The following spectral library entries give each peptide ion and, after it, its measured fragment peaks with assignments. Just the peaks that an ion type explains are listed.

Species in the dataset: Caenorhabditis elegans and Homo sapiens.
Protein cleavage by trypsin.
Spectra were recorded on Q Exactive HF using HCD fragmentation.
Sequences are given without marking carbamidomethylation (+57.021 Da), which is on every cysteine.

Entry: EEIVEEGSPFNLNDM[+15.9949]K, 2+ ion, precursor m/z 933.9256
129.102 / 6 y1-H2O; 130.087 / 4 y1-NH3
147.113 / 7 y1; 185.165 / 9 internal-IV-CO
201.124 / 11 internal-VE-CO; 213.160 / 9 internal-IV
215.140 / 3 internal-EI-CO; 228.134 / 3 internal-NL
229.118 / 16 internal-VE; 231.097 / 18 a2
241.082 / 20 b2-H2O; 243.134 / 4 internal-EI
259.092 / 100 b2; 294.148 / 11 y2
342.202 / 5 internal-EIV; 354.165 / 22 b3-H2O
358.163 / 5 internal-VEE; 359.171 / 8 internal-PFN
372.177 / 37 b3; 409.177 / 5 y3
453.236 / 7 b4-H2O; 459.219 / 7 y4-CH4SO
471.246 / 7 b4; 472.256 / 4 internal-PFNL
523.218 / 17 y4; 636.298 / 8 y5
686.350 / 6 y6-CH4SO; 750.340 / 5 y6
860.900 / 6 y15-NH3++; 861.398 / 10 y15-NH3++ isotope
930.468 / 23 y8-CH4SO; 977.441 / 5 y8-NH3
994.470 / 22 y8; 1017.497 / 6 y9-CH4SO
1081.497 / 4 y9; 1121.489 / 3 y10-NH3
1138.520 / 12 y10; 1203.559 / 7 y11-CH4SO
1267.560 / 7 y11; 1332.599 / 8 y12-CH4SO
1396.601 / 5 y12; 1431.671 / 7 y13-CH4SO
Estimated confidence: 0.99